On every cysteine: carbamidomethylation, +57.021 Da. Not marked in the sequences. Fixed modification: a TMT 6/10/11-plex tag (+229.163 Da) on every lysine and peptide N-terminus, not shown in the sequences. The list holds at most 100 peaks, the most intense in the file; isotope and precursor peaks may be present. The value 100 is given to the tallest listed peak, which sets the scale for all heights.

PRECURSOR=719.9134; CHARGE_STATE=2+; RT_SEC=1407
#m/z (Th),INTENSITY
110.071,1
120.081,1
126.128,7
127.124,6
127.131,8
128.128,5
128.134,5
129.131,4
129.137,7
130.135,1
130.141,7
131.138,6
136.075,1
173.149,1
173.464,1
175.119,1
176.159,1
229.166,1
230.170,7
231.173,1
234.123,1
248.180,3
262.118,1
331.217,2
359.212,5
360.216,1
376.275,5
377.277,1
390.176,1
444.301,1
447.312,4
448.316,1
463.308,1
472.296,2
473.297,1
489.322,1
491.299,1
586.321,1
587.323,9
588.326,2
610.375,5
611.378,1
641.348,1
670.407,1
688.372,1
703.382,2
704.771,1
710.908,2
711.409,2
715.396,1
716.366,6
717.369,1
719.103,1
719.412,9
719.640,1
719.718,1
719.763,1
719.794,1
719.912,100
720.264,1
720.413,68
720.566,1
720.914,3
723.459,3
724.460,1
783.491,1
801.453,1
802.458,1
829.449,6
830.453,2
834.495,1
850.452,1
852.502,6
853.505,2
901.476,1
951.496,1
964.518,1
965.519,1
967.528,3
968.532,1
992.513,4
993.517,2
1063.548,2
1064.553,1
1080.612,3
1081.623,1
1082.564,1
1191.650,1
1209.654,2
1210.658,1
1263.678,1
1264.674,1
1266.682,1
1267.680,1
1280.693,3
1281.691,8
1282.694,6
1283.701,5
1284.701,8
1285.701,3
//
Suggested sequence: ELDELYAK
Chance of being right: 99%
Next best: none
Elemental formula: C60[13C]8H109N11[15N]2O20 | Precursor mass error: +0.1 ppm | Bond coverage: 7 of 7 | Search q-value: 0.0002 | From protein: Nucleoporin NSP1 (NSP1, G0SBQ3) | Location: 547-554 | Measured neutral mass: 1437.812 Da | Order not shown by the fragments: none
Peak identities: 376.28 [y1]; 447.31 [y2]; 610.38 [y3]; 723.46 [y4]; 852.50 [y5]; 967.53 [y6]; 1080.61 [y7]; 359.21 [b1]; 472.30 [b2]; 587.32 [b3]; 716.37 [b4]; 829.45 [b5]; 992.51 [b6]; 1063.55 [b7]; 834.50 [y5-H2O]; 331.22 [a1]; 444.30 [a2]; 688.37 [a4]; 801.45 [a5]; 964.52 [a6]; 710.91 [parent-H2O^2]; 719.91 [parent^2]; 136.08 [Y immonium]; 230.17 [whole tag]; 126.13 [reporter]; 127.12 [reporter]; 127.13 [reporter]; 128.13 [reporter]; 128.13 [reporter]; 129.13 [reporter]; 129.14 [reporter]; 130.14 [reporter]; 130.14 [reporter]; 131.14 [reporter]; 231.17 [whole tag iso1]; 360.22 [b1 iso1]; 377.28 [y1 iso1]; 448.32 [y2 iso1]; 473.30 [b2 iso1]; 588.33 [b3 iso1]; 611.38 [y3 iso1]; 711.41 [parent-H2O^2 iso1]; 717.37 [b4 iso1]; 720.41 [parent^2 iso1]; 720.91 [parent^2 iso2]; 724.46 [y4 iso1]; 802.46 [a5 iso1]; 830.45 [b5 iso1]; 853.51 [y5 iso1]; 965.52 [a6 iso1]; 968.53 [y6 iso1]; 993.52 [b6 iso1]; 1064.55 [b7 iso1]; 1081.62 [y7 iso1]

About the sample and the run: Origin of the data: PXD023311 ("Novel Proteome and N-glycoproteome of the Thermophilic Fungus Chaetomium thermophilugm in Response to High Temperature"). Sample source (organism): Thermochaetoides thermophila. The sample was digested using trypsin. Instrument and fragmentation method: Q Exactive Plus, HCD.